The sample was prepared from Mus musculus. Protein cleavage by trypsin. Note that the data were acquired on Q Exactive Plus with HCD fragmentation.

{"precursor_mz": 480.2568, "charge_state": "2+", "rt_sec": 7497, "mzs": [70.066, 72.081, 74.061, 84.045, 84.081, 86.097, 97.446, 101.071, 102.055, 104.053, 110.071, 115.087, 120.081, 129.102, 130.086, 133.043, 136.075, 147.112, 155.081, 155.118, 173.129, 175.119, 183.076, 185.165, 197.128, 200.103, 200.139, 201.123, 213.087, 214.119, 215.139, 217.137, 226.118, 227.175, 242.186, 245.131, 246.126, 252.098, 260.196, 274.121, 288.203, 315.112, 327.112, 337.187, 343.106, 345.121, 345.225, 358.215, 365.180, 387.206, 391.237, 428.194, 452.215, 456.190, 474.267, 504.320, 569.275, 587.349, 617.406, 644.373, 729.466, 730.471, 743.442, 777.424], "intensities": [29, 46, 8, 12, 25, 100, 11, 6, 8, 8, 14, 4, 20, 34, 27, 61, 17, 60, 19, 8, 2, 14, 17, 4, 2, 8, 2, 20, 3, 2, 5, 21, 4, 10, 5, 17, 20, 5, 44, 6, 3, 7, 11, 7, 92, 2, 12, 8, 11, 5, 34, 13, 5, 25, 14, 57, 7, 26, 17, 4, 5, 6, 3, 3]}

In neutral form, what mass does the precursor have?
Mass (neutral) 958.499 Da, computed as (m/z − 1.00728) × 2.

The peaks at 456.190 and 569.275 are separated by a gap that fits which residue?
They sit 113.085 apart, and that matches leucine or isoleucine (L/I) (residue mass 113.084).

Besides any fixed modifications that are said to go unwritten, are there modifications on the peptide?
Yes. The peptide carries the following: cyclisation to pyroglutamate on the N-terminus and carbamidomethylation on C3.

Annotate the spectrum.
immonium L/I at 86.097, b3 at 343.106, immonium C(cam) at 133.043, y1 at 147.112, y4 at 504.320, y2 at 260.196, y3 at 391.237, y1-H2O at 129.102, y1-NH3 at 130.086, b4 at 456.190, immonium K-NH3 at 84.081, internal-LM-CO at 217.137, internal-C[Carbamidomethyl]I-CO at 246.126, a2 at 155.081, b2 at 183.076, internal-LM at 245.131, y5 at 617.406, a4 at 428.194, a1 at 84.045, internal-IL at 227.175, internal-ILM at 358.215, immonium M at 104.053, a3 at 315.112, b5 at 569.275, internal-C[Carbamidomethyl]I at 274.121, immonium Q at 101.071, y2-H2O at 242.186, internal-C[Carbamidomethyl]IL at 387.206

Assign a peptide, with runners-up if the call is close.
[Gln->pyro-Glu]-QAC[Carbamidomethyl]ILMIK
Reliability: near certain, 99%

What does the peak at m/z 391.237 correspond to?
m/z 391.237 is identified as y3, representing the last 3 residues (MIK), charge 1+.

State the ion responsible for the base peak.
The signal at m/z 86.097 is annotated immonium L/I: the immonium ion of leucine or isoleucine.

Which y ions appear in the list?
y1, y2, y3, y4 and y5.